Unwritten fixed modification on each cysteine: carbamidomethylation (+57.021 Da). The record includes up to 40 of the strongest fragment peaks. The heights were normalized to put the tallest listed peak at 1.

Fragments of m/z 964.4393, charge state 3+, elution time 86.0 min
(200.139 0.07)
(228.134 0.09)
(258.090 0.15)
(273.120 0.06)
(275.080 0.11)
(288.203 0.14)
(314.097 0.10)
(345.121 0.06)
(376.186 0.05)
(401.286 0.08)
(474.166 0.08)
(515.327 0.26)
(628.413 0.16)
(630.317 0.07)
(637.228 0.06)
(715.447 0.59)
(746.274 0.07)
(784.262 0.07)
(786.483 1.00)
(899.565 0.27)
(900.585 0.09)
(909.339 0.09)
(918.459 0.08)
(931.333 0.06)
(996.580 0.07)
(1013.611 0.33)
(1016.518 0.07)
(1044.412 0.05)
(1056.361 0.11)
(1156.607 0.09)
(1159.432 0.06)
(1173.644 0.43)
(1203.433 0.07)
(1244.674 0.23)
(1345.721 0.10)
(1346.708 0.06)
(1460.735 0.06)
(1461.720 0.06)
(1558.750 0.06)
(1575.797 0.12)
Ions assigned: 288.203 (y2 +LR), 401.286 (y3 +L), 515.327 (y4 +N), 628.413 (y5 +L), 715.447 (y6 +S), 786.483 (y7 +A), 899.565 (y8 +L), 1013.611 (y9 +N), 1173.644 (y10 +C), 1244.674 (y11 +A), 1345.721 (y12 +T), 1460.735 (y13 +D), 1575.797 (y14 +D), 918.459 (y16^2 +FL), 273.120 (b3 +ASN), 746.274 (b7), 909.339 (b8 +Y), 1056.361 (b9 +M(+15.99)), 1203.433 (b10 +F), 996.580 (y9-NH3), 1156.607 (y10-NH3), 1558.750 (y14-NH3), 200.139 (internal-NL-CO), 228.134 (internal-NL), 258.090 (internal-PC), 275.080 (internal-CN), 345.121 (internal-PCS), 376.186 (internal-FLD), 474.166 (internal-PCSE), 637.228 (internal-PCSEY), 784.262 (internal-PCSEYM(+15.99))
Potential peptides:
* ASNPCSEYM(+15.99)FLDDTACNLASLNLLR | almost certain, 99%
Modified residues: oxidation on M9
Precursor mass error: +0.9 ppm
Backbone bonds with an ion: 18 of 24
Order not fixed by the main ion series: A1-N3, P4-E7, L24-R25

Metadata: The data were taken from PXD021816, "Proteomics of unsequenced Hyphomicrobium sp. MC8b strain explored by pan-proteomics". The sample originates from Hyphomicrobium sp. MC8b. The sample: strain: MC8b; material: cells; medium: mineral minimal medium; time: exponential phase; genome: PRJEB40967. The peptides result from digestion with trypsin. Spectra from Q Exactive HF.